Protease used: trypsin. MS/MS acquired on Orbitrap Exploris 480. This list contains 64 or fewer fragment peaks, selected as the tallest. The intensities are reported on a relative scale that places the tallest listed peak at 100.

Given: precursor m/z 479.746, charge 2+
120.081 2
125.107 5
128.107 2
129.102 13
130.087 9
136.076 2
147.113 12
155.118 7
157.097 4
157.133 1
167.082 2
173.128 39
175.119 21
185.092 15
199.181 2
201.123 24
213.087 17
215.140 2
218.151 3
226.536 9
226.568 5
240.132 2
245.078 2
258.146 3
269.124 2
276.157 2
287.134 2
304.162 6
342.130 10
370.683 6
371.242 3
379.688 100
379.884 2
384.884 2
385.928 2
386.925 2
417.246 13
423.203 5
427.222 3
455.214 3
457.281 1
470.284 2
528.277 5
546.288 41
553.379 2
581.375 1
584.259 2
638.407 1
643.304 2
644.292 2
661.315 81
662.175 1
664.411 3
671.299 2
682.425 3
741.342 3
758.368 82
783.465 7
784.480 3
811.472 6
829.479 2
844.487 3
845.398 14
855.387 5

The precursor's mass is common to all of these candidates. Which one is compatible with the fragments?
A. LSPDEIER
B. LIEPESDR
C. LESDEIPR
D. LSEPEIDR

A, LSPDEIER.

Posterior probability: 99%
Assigned peaks: {"SP-CO internal": 157.10, "SP-H2O internal": 167.08, "a2": 173.13, "y1": 175.12, "SP internal": 185.09, "b2": 201.12, "PD internal": 213.09, "DE internal": 245.08, "y2-NH3": 287.13, "y2": 304.16, "PDE internal": 342.13, "y6-H2O++": 370.68, "y6++": 379.69, "y3": 417.25, "y7++": 423.20, "PDEI internal": 455.21, "y4-H2O": 528.28, "y4": 546.29, "PDEIE internal": 584.26, "y5-H2O": 643.30, "y5-NH3": 644.29, "y5": 661.32, "y6-NH3": 741.34, "y6": 758.37, "y7": 845.40}